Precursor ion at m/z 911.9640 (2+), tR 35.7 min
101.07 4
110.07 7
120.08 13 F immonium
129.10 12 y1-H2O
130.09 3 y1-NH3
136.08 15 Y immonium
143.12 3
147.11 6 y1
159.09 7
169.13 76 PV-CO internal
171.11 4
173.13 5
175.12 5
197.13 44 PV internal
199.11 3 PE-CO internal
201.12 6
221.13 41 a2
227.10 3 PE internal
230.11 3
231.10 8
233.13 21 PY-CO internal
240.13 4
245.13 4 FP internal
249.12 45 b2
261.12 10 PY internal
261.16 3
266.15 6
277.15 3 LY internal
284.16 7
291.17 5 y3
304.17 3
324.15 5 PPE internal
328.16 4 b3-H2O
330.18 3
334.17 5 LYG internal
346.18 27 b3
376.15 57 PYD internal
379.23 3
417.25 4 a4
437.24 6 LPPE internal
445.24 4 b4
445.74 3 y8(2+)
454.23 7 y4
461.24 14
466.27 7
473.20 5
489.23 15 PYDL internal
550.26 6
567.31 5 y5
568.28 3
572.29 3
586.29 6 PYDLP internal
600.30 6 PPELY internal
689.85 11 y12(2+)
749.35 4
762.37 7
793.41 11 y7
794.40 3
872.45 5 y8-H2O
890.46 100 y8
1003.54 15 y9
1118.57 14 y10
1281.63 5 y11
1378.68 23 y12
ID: TFPVPYDLPPELYGSK
Match confidence: secure
Bond coverage: 12 of 15
Species: Homo sapiens
Order not fixed by the main ion series: T1-F2, P10-E11, G14-S15

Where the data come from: Organism of origin: Homo sapiens. The digest was prepared with trypsin. Mass spectrometer Q Exactive, fragmentation HCD.